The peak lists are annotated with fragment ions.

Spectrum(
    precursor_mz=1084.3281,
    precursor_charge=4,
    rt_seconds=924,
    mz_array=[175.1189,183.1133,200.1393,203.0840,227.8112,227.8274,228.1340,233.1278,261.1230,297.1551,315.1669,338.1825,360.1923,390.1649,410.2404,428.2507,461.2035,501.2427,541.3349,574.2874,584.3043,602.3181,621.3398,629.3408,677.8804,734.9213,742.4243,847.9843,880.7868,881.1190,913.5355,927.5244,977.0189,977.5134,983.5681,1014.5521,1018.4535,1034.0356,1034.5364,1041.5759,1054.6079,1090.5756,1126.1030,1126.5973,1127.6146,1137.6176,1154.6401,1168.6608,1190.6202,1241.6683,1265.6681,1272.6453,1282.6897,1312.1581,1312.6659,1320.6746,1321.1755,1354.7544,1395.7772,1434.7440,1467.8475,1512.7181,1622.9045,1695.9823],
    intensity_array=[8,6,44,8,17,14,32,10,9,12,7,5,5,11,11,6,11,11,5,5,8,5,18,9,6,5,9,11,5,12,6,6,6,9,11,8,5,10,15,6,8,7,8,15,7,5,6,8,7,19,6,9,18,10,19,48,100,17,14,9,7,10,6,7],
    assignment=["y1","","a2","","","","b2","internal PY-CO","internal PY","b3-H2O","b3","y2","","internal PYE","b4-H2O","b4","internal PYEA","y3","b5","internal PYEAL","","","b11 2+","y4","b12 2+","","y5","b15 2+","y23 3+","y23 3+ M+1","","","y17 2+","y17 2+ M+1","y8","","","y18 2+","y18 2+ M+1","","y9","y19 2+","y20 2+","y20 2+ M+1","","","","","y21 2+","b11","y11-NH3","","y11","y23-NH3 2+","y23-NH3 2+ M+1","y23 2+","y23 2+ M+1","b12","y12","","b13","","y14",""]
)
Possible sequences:
  NISLLNTLEKDILNLPYEALNSQDNIINNAGAILKYYR, probability 99%
Precursor mass error: -2.9 ppm; Cleavages seen: 23 of 37; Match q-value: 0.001

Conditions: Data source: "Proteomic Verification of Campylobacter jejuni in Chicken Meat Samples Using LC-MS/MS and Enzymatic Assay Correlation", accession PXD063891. Derived from Campylobacter jejuni. The sample: material: bacterial colonies isolated from retail chicken meat; medium: selective agar, microaerobic, 37 °C; extract: whole-cell lysate, in-gel trypsin digest. The protease here was trypsin. The mass spectrometer used for acquisition was Orbitrap Exploris 240.